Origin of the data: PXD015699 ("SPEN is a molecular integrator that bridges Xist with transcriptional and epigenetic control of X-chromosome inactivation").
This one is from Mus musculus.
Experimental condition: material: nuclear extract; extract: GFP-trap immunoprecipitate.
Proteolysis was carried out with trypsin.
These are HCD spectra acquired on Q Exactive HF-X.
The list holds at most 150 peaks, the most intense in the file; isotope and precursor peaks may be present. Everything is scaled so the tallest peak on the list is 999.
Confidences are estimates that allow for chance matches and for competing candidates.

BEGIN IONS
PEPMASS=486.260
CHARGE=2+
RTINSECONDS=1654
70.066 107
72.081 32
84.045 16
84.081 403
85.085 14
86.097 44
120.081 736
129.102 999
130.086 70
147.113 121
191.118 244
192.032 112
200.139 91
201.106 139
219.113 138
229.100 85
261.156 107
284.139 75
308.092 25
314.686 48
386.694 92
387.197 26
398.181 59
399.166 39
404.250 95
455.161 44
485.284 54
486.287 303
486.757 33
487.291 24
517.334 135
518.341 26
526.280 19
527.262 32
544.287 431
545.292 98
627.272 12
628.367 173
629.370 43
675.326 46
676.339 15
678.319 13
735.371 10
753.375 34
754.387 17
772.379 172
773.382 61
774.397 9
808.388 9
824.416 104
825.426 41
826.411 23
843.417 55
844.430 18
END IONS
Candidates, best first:
#1 KAPMPWNK (prob. 99%)
PTMs: none; Matched intensity: 50%; Backbone bonds with an ion: 6 of 7; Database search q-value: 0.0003; Protein: RNA cytosine C(5)-methyltransferase NSUN2 (Nsun2, Q1HFZ0); Measured neutral mass: 970.505 Da; Residues whose order the peaks leave open: P5-W6
Identified fragments:
* 70.07 = immonium P
* 84.08 = immonium K-NH3
* 85.09 = immonium K-NH3 iso1
* 129.10 = y1-H2O
* 130.09 = y1-NH3
* 147.11 = y1
* 200.14 = b2
* 261.16 = y2
* 386.69 = y6²⁺
* 387.20 = y6²⁺ iso1
* 398.18 = int. PWN
* 526.28 = y4-H2O
* 527.26 = y4-NH3
* 544.29 = y4
* 545.29 = y4 iso1
* 675.33 = y5
* 772.38 = y6
* 773.38 = y6 iso1
* 808.39 = b7-NH3
* 843.42 = y7